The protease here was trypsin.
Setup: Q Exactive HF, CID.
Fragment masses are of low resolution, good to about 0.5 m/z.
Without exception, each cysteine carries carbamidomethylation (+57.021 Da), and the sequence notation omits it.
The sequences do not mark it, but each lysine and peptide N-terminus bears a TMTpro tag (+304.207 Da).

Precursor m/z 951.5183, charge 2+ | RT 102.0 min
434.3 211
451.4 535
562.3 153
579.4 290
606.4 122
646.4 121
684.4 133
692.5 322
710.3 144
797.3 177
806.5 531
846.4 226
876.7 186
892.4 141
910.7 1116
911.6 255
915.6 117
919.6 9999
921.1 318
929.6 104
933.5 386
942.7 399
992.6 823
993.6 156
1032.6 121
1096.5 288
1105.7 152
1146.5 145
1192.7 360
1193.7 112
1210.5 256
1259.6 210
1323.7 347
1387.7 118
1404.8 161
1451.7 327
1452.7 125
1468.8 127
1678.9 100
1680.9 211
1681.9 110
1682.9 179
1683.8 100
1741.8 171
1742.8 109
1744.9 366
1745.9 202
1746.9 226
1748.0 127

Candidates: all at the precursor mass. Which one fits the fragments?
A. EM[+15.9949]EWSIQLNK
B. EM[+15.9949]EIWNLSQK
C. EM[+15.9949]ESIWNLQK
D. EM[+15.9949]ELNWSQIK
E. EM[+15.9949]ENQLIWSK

It's C: EM[+15.9949]ESIWNLQK. Count of matched b and y ions: 9 for A, 8 for B, 16 for C, 8 for D and 6 for E.

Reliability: 0.99
Annotated peaks: 434.3 is b_1; 451.4 is y_1; 579.4 is y_2; 692.5 is y_3; 710.3 is b_3; 806.5 is y_4; 910.7 is b_5; 911.6 is b_5 iso1; 942.7 is parent-H2O++; 992.6 is y_5; 993.6 is y_5 iso1; 1096.5 is b_6; 1192.7 is y_7; 1193.7 is y_7 iso1; 1210.5 is b_7; 1323.7 is b_8